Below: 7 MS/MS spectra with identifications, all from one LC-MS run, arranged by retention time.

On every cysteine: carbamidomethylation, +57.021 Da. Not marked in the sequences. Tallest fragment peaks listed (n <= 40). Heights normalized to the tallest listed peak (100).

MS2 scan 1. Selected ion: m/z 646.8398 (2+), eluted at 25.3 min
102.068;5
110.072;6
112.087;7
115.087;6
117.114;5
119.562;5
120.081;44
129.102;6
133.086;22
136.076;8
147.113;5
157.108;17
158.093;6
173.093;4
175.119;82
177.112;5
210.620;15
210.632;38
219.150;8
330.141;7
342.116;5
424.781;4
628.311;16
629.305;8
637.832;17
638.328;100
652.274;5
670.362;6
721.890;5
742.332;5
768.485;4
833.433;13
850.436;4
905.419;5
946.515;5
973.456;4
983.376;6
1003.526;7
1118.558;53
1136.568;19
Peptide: RAQSVAGYLGDR
Estimated probability: 0.99
Modified residues: none; Molecular formula: C54H89N19O18; Precursor error: +1.4 ppm; Bonds covered: 7 of 11; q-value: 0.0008; Protein's organism: Cupriavidus necator
Peak annotations: 638.328 precursor-NH3++; 175.119 y1; 1118.558 b11; 1136.568 y11; 637.832 precursor-H2O++; 157.108 y1-H2O; 833.433 b8; 136.076 immonium Y; 330.141 y3-NH3; 1003.526 b10; 112.087 immonium R-NH3; 158.093 y1-NH3; 670.362 b7; 946.515 b9; 850.436 y8

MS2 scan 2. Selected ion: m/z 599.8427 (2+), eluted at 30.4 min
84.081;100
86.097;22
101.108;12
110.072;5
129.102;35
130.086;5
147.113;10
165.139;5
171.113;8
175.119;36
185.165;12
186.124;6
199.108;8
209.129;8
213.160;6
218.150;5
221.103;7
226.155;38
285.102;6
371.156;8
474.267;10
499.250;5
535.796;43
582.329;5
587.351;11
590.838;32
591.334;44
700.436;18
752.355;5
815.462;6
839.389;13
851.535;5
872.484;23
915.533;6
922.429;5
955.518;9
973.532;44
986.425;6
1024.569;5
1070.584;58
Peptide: KPTGDILAIDR
Estimated probability: 0.99
Modified residues: none; Molecular formula: C52H91N15O17; Precursor error: -0.7 ppm; Bonds covered: 8 of 10; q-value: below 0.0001; Protein's organism: Cupriavidus necator
Peak annotations: 84.081 immonium K-NH3; 1070.584 y10; 591.334 precursor-NH3++; 973.532 y9; 535.796 y10++; 226.155 b2; 175.119 y1; 590.838 precursor-H2O++; 872.484 y8; 86.097 immonium L/I; 700.436 y6; 101.108 a1; 587.351 y5; 474.267 y4; 955.518 y9-H2O; 209.129 b2-NH3; 171.113 internal PT-CO; 371.156 internal PTGD; 199.108 internal PT; 815.462 y7; 1024.569 b10; 499.250 b5

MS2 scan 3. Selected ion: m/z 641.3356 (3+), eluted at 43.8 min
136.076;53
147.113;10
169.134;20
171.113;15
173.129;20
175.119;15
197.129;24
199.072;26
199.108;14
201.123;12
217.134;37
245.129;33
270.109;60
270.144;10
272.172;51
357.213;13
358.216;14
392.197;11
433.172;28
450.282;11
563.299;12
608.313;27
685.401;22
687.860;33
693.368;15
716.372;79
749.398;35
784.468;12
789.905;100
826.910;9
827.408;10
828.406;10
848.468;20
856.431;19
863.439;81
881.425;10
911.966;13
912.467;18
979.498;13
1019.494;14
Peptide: VPFFGPYTGAQSLREPR
Estimated probability: 0.90
Modified residues: none; Molecular formula: C89H132N24O24; Precursor error: +0.2 ppm; Bonds covered: 7 of 16; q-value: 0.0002; Protein's organism: Cupriavidus necator
Peak annotations: 789.905 y14++; 863.439 y15++; 716.372 y13++; 136.076 immonium Y; 272.172 y2; 217.134 internal PF-CO; 245.129 internal PF; 687.860 y12++; 608.313 y16+++; 197.129 b2; 169.134 a2; 173.129 internal SL-CO; 912.467 y16++ isotope; 175.119 y1; 1019.494 b10-H2O; 911.966 y16++; 201.123 internal SL; 392.197 internal PFF

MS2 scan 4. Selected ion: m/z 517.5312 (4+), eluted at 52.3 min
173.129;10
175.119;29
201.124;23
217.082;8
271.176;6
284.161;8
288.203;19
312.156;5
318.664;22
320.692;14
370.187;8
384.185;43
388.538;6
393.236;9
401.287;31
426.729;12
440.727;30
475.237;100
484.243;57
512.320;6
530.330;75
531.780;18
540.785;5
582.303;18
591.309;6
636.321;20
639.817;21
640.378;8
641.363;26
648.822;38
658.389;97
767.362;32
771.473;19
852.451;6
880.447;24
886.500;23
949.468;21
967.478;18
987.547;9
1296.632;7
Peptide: RVHGGEMLSLTDIQEILR
Estimated probability: 0.99
Modified residues: none; Molecular formula: C88H151N27O28S; Precursor error: +0.7 ppm; Bonds covered: 13 of 17; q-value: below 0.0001; Protein's organism: Cupriavidus necator
Peak annotations: 475.237 b9-H2O++; 658.389 y5; 530.330 y4; 484.243 b9++; 384.185 b7++; 648.822 b12++; 767.362 b7; 401.287 y3; 440.727 b8++; 175.119 y1; 641.363 y5-NH3; 880.447 b8; 886.500 y7; 201.124 internal LS; 318.664 b6++; 639.817 b12-H2O++; 949.468 b9-H2O; 636.321 b6; 288.203 y2; 771.473 y6; 967.478 b9; 531.780 b10-H2O++; 582.303 b11-H2O++; 320.692 y5-H2O++; 173.129 internal LS-CO; 393.236 b3; 987.547 y8; 640.378 y5-H2O; 217.082 internal TD; 1296.632 b12; 852.451 a8; 591.309 b11++; 512.320 y4-H2O; 271.176 y2-NH3; 540.785 b10++

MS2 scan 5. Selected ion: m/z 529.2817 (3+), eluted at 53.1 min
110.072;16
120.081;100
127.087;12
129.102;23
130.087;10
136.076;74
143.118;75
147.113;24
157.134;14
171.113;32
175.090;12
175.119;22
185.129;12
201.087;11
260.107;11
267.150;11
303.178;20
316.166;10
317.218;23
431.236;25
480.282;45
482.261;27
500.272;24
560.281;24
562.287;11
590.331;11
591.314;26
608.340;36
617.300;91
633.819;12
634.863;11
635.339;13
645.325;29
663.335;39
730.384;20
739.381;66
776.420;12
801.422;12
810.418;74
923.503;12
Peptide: TPTSLYLAMQYGLK
Estimated probability: 0.99
Modified residues: none; Molecular formula: C73H116N16O21S; Precursor error: +0.7 ppm; Bonds covered: 8 of 13; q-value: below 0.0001; Protein's organism: Cupriavidus necator
Peak annotations: 810.418 y7; 136.076 immonium Y; 739.381 y6; 480.282 y4; 663.335 b6; 608.340 y5; 171.113 a2; 645.325 b6-H2O; 482.261 b5-H2O; 591.314 y5-NH3; 147.113 y1; 500.272 b5; 317.218 y3; 129.102 y1-H2O; 157.134 internal LA-CO; 635.339 a6; 923.503 y8; 185.129 internal LA; 776.420 b7; 562.287 internal PTSLY; 260.107 internal MQ; 316.166 internal LAM; 130.087 y1-NH3

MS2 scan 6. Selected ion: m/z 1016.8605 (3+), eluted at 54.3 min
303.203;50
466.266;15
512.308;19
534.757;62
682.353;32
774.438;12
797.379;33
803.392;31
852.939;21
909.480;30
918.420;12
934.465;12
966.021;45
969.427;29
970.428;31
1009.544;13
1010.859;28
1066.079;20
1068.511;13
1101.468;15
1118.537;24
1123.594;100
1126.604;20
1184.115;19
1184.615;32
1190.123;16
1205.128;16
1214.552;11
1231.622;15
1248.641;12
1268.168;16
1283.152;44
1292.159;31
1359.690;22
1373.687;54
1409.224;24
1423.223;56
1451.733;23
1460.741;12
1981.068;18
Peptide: VPVRDDDRDGPLQLQIISLDYSSYVGK
Estimated probability: 0.98
Modified residues: none; Molecular formula: C134H214N36O45; Precursor error: +1.1 ppm; Bonds covered: 15 of 26; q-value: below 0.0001; Protein's organism: Cupriavidus necator
Peak annotations: 1123.594 b20++; 534.757 b9++; 1423.223 b25++; 1373.687 b24++; 303.203 y3; 966.021 b17++; 1283.152 b23-H2O++; 797.379 b7; 682.353 b6; 1184.615 y21++ isotope; 803.392 y7; 1292.159 b23++; 909.480 b16++; 1010.859 precursor-H2O+++; 1118.537 y10; 1451.733 b26++; 852.939 b15++; 1066.079 b19++; 1126.604 y20++; 1184.115 y21++; 1981.068 y18; 1205.128 b21++; 466.266 y4; 1231.622 y11; 1068.511 b9; 1009.544 b18++; 1248.641 b22++; 918.420 y8

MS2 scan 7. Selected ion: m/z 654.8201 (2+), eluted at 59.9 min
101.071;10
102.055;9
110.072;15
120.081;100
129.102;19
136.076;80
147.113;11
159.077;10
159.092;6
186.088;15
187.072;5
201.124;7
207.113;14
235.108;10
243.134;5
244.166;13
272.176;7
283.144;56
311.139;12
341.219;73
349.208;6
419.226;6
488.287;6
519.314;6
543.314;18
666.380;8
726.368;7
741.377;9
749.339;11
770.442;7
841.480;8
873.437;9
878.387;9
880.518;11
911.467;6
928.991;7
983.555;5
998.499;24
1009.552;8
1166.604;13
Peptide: YFSFEFFPPK
Estimated probability: 0.99
Modified residues: none; Molecular formula: C69H85N11O15; Precursor error: +2.3 ppm; Bonds covered: 6 of 9; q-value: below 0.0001; Protein's organism: Cupriavidus necator
Peak annotations: 120.081 immonium F; 136.076 immonium Y; 341.219 y3; 283.144 a2; 998.499 y8; 129.102 y1-H2O; 207.113 internal FS-CO; 244.166 y2; 311.139 b2; 147.113 y1; 235.108 internal FS; 102.055 immonium E; 488.287 y4; 911.467 y7

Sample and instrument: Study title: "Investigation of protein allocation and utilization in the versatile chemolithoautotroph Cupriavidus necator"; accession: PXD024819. Sample from Cupriavidus necator H16. Sample details: strain: H16 (DSM 428); genome: GCA_000009285.2; material: whole cells; setting: chemostat steady state; medium: minimal medium, ammonium limitation (fructose carbon source); dilution rate: 0.25 per hour. Protease: trypsin. Instrument: Q Exactive HF, HCD.